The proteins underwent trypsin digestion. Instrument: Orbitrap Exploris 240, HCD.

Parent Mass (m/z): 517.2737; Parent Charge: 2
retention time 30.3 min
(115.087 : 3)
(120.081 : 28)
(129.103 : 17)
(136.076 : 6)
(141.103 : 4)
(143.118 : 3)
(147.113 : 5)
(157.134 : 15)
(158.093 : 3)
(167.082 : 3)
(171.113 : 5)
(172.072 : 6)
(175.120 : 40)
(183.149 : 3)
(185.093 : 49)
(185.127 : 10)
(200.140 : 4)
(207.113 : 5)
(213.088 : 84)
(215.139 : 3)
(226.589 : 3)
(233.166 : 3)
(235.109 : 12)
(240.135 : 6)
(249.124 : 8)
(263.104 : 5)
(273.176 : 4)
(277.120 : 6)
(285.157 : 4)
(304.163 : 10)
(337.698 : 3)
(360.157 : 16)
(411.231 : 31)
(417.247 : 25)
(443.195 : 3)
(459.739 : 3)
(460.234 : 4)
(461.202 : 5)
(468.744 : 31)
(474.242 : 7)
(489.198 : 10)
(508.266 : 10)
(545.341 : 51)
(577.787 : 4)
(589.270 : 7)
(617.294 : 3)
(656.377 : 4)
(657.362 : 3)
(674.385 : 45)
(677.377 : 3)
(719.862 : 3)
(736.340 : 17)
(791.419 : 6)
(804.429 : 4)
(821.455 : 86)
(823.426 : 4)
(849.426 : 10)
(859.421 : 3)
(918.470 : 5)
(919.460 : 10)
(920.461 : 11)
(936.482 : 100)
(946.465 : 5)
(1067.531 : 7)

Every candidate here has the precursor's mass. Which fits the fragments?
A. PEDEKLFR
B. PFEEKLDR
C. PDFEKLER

C

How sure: very high, 99%
What each peak is:
120.081: immonium F
158.093: y1-NH3
175.120: y1
185.093: a2
213.088: b2
235.109: internal-DF-CO
249.124: internal-FE-CO
263.104: internal-DF
273.176: y4++
277.120: internal-FE
304.163: y2
337.698: y5++
360.157: b3
411.231: y6++
417.247: y3
459.739: y7-H2O++
460.234: y7-NH3++
461.202: a4
468.744: y7++
489.198: b4
508.266: prec-H2O++
545.341: y4
617.294: b5
656.377: y5-H2O
657.362: y5-NH3
674.385: y5
804.429: y6-NH3
821.455: y6
859.421: b7
918.470: y7-H2O
919.460: y7-NH3
920.461: y7-NH3 isotope
936.482: y7